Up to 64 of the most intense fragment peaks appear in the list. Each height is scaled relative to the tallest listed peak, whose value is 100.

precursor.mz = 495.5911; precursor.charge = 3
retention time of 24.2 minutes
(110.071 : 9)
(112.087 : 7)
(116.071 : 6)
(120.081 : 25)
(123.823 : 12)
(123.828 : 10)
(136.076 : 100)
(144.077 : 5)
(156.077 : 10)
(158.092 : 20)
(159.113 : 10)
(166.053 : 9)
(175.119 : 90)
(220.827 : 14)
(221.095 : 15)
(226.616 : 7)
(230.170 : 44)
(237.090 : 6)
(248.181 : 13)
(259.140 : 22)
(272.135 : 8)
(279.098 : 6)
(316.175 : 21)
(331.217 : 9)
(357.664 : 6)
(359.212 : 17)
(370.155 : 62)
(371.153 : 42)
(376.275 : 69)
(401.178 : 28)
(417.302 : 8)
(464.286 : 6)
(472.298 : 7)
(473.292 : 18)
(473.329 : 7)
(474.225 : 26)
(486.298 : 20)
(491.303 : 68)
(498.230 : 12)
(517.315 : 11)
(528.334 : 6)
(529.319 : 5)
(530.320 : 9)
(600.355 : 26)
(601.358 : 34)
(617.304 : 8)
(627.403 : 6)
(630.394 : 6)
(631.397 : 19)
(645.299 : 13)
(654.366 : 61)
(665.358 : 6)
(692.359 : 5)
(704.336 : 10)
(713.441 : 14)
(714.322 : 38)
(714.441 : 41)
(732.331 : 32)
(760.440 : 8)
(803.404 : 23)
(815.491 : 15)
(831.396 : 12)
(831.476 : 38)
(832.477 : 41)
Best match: RDEPFSVYDK[TMT6plex] (0.99)
Modifications: a TMT 6/10/11-plex tag on K10
Molecular formula: C64[13C]4H102N15[15N]O21
Calculated monoisotopic mass: 1483.7510 Da
Precursor mass error: +0.3 ppm
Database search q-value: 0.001
From protein: NADH-quinone oxidoreductase subunit D (nuoD, A0ABX6NP24)
Precursor neutral mass: 1483.751 Da
Marked peaks:
- 376.275: y1
- 491.303: y2
- 654.366: y3
- 272.135: b2
- 401.178: b3
- 498.230: b4
- 645.299: b5
- 732.331: b6
- 831.396: b7
- 473.292: y2-18
- 714.322: b6-18
- 357.664: b6-18^2
- 617.304: a5
- 704.336: a6
- 803.404: a7
- 112.087: imm. R-17
- 120.081: imm. F
- 136.076: imm. Y
- 230.170: tag ion

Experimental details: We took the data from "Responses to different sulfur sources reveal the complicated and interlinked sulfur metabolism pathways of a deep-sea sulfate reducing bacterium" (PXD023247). Taxon: Oceanidesulfovibrio marinus. The sample: run type: fraction series; strain: CS1; material: cells. Protease: trypsin. How were the spectra acquired? On Q Exactive Plus, using HCD.